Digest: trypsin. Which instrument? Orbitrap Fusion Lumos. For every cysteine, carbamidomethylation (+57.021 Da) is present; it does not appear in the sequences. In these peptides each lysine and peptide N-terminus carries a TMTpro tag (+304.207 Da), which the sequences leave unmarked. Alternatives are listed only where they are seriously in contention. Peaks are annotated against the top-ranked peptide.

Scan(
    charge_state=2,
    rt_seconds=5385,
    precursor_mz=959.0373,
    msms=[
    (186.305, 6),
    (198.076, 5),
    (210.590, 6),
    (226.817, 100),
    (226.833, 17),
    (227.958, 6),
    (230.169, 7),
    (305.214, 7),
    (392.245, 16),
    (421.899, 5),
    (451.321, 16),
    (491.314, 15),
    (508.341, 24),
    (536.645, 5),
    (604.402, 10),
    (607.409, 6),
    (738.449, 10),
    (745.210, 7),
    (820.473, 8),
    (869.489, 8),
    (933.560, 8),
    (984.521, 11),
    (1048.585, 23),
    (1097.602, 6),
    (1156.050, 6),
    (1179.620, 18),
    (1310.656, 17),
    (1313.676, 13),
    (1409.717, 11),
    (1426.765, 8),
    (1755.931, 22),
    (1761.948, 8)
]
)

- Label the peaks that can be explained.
  y1 at 451.321 | y2 at 508.341 | y3 at 607.409 | y4 at 738.449 | y5 at 869.489 | y6 at 984.521 | y7 at 1097.602 | y9 at 1313.676 | y10 at 1426.765 | b1 at 392.245 | b2 at 491.314 | b3 at 604.402 | b5 at 820.473 | b6 at 933.560 | b7 at 1048.585 | b8 at 1179.620 | b9 at 1310.656 | tag ion at 305.214

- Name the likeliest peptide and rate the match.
  SVLSELDMMVGK
How sure: 0.99

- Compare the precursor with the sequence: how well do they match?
  Theory gives m/z 959.0377; the error is then -0.4 ppm.

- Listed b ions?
  b1, b2, b3, b5, b6, b7, b8 and b9.